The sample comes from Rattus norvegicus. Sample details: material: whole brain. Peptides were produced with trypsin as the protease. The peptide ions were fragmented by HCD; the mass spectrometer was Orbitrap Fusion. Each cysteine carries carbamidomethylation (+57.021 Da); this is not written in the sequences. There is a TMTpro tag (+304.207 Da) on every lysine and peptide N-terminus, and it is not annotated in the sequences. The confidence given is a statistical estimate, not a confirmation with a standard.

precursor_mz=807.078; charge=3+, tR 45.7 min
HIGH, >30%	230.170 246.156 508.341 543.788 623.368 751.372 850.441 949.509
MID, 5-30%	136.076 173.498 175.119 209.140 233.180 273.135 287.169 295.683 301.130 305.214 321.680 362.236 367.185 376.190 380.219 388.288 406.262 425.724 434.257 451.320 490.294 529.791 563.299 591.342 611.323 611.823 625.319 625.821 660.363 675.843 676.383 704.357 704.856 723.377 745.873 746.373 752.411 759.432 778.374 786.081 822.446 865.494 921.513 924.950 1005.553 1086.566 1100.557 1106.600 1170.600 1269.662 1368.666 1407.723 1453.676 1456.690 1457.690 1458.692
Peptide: GQTCVVHYTGM[Oxidation]LEDGK
How sure: 0.99
Also possible: none found
Chemical formula: C91[13C]14H169N23[15N]4O33S2
Monoisotopic mass: 2418.2169 Da
Intensity explained: 62%
Bond coverage: 15 of 15
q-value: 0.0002
Protein match: Peptidyl-prolyl cis-trans isomerase FKBP1A (Fkbp1a, Q62658)
Taxon: Rattus norvegicus
Observed mass: 2418.212 Da
Explained peaks:
- 949.509: b6
- 850.441: b5
- 508.341: y2
- 543.788: b7++
- 751.372: b4
- 623.368: y3
- 752.411: y4
- 1106.600: y8-CH4SO
- 305.214: whole tag
- 301.130: int. HY
- 490.294: b2
- 1005.553: y7-CH4SO
- 451.320: y1
- 591.342: b3
- 273.135: int. HY-CO
- 822.446: a5
- 865.494: y5
- 625.821: b8++ isotope
- 1269.662: y9-CH4SO
- 704.856: b10++ isotope
- 675.843: b9++
- 362.236: b1
- 625.319: b8++
- 704.357: b10++
- 723.377: a4
- 921.513: a6
- 1086.566: b7
- 136.076: immonium Y
- 1170.600: y8